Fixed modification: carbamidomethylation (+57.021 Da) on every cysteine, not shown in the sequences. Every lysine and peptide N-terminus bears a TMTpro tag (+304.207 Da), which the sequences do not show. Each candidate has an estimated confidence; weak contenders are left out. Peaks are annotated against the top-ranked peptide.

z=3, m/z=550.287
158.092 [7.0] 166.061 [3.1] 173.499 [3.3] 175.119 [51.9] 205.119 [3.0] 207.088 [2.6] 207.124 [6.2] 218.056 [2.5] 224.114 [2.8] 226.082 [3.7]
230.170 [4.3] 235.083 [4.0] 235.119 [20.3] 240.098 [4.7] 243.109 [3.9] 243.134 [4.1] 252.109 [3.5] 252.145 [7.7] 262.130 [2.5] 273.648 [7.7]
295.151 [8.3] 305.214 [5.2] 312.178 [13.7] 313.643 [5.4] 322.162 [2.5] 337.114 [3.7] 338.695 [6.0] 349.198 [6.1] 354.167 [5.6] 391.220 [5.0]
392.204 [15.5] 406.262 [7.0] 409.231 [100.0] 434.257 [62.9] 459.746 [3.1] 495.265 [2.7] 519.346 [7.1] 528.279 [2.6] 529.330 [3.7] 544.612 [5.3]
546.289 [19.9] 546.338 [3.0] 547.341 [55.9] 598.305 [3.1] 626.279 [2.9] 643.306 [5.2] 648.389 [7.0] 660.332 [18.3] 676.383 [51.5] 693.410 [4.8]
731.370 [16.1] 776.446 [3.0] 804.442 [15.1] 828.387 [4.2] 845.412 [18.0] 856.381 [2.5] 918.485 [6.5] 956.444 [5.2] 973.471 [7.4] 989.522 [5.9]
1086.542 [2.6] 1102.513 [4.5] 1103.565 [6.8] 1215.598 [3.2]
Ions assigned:
175.119 y1
312.178 y2
409.231 y3
205.119 y3 2+
546.289 y4
273.648 y4 2+
660.332 y5
731.370 y6
845.412 y7
973.471 y8
1102.513 y9
1215.598 y10
434.257 b1
547.341 b2
676.383 b3
804.442 b4
918.485 b5
989.522 b6
1103.565 b7
158.092 y1-NH3
295.151 y2-NH3
391.220 y3-H2O
392.204 y3-NH3
528.279 y4-H2O
643.306 y5-NH3
828.387 y7-NH3
956.444 y8-NH3
529.330 b2-H2O
1086.542 b7-NH3
406.262 a1
519.346 a2
648.389 a3
776.446 a4
544.612 precursor-NH3 3+
207.124 internal-HP-CO
224.114 internal-NH-CO
235.119 internal-HP
243.109 internal-QN
243.134 internal-LE
252.109 internal-NH
305.214 tag ion
Best hit: ELEQNANHPHR - secure, 99%
Modifications: only the fixed ones
Chemical formula: C63[13C]7H110N22[15N]2O22
Monoisotopic mass: 1647.8402 Da
Intensity explained: 87%
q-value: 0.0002
Source protein: BAG family molecular chaperone regulator 5 (Bag5, Q5QJC9)
Species: Rattus norvegicus
Neutral mass: 1647.839 Da
Residues the ladder does not order: none

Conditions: Source organism: Rattus norvegicus. Sample conditions: material: whole brain. The digesting enzyme was trypsin. MS/MS on Orbitrap Fusion, fragmentation by HCD.